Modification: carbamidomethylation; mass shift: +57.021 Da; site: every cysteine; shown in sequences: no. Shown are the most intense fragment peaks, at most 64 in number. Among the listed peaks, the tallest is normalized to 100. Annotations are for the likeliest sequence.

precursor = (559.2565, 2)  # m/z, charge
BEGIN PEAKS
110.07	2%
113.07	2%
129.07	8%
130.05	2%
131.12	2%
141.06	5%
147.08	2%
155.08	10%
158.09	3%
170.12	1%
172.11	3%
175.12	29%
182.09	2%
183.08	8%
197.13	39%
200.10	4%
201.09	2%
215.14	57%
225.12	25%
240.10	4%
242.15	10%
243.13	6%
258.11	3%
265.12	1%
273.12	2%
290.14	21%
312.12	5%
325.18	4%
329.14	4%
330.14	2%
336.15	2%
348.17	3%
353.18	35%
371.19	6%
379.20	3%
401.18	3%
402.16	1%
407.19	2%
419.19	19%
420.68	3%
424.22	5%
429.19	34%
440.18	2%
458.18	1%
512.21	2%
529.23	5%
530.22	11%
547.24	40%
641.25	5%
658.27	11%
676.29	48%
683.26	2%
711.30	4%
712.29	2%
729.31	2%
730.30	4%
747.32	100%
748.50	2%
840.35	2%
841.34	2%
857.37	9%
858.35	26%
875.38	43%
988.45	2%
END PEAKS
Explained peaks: 747.32 y6; 215.14 a2; 676.29 y5; 875.38 y7; 547.24 y4; 353.18 b3-H2O; 429.19 y7-H2O²⁺; 175.12 y1; 858.35 y7-NH3; 225.12 b2-H2O; 290.14 y2; 419.19 y3; 658.27 y5-H2O; 530.22 y4-NH3; 242.15 internal-LQ; 857.37 y7-H2O; 183.08 internal-AE-H2O; 371.19 b3; 243.13 b2; 424.22 b4-H2O; 529.23 y4-H2O; 200.10 internal-QA; 240.10 internal-EQ-H2O; 329.14 internal-QAE; 730.30 y6-NH3; 401.18 y3-H2O; 258.11 internal-EQ; 172.11 internal-QA-CO; 158.09 y1-NH3; 729.31 y6-H2O; 988.45 y8; 273.12 y2-NH3; 201.09 internal-AE; 330.14 y5-NH3²⁺; 402.16 y3-NH3; 458.18 internal-AEQE; 265.12 y4-H2O²⁺
Putative peptide: ELQAEQEDR
Assignment confidence: confident, 99%
Modifications: none
Chemical formula: C44H72N14O20
Monoisotopic mass: 1116.5047 Da
Backbone bonds with an ion: 8 of 8
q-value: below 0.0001
Protein match: Vigilin (HDLBP, Q00341)
Species: Homo sapiens

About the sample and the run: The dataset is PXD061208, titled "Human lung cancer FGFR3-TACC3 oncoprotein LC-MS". The sample was prepared from Homo sapiens. Experimental condition: strain: A549; material: cell lysate immunoprecipitate; extract: anti-FLAG immunoprecipitation. Proteolysis was carried out with trypsin. Fragmentation by HCD; spectra measured on Orbitrap Exploris 480.